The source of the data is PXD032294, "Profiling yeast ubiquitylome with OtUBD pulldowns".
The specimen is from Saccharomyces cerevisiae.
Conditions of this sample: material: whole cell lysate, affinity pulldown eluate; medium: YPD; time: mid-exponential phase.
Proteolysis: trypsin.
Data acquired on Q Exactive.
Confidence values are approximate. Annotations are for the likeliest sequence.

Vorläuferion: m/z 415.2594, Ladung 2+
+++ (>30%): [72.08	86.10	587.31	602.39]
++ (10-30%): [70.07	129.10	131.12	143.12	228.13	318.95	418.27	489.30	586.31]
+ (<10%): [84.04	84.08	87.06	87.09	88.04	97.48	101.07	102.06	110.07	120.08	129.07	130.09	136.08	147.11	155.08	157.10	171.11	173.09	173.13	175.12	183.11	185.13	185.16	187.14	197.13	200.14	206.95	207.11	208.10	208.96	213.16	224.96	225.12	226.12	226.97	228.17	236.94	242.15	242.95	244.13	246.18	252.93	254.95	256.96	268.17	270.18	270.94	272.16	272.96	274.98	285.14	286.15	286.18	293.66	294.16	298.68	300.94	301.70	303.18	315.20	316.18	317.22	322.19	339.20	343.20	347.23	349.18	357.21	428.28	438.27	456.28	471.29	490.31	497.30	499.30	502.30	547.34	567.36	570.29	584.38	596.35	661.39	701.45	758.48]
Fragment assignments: 147.11 is y1; 246.18 is y2; 317.22 is y3; 418.27 is y4; 489.30 is y5; 602.39 is y6; 301.70 is y6^2; 701.45 is y7; 758.48 is y8; 129.07 is b2; 228.13 is b3; 129.10 is y1-H2O; 130.09 is y1-NH3; 228.17 is y2-H2O; 471.29 is y5-H2O; 584.38 is y6-H2O; 101.07 is a2; 200.14 is a3; 143.12 is AV-CO internal; 155.08 is AT-H2O internal; 157.10 is GV internal; 171.11 is AV internal; 173.09 is AT internal; 185.13 is LA internal; 185.16 is VL-CO internal; 213.16 is VL internal; 226.12 is ATA-H2O internal; 244.13 is ATA internal; 268.17 is LAT-H2O internal; 270.18 is GVL internal; 272.16 is TAV internal; 286.18 is LAT internal; 343.20 is ATAV internal; 357.21 is LATA internal; 72.08 is V immonium; 84.08 is K-NH3 immonium; 86.10 is L/I immonium
Suggested sequence: AGVLATAVK
Confidence in the match: 99%
Runners-up: none
Calculated monoisotopic mass: 828.5069 Da | Precursor mass error: -3.2 ppm | Cleavages seen: 8 of 8 | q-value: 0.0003 | From protein: Midasin (MDN1, Q12019) | Location: 369-377 | Taxon: Saccharomyces cerevisiae | Measured neutral mass: 828.504 Da | Order not fixed by the main ion series: none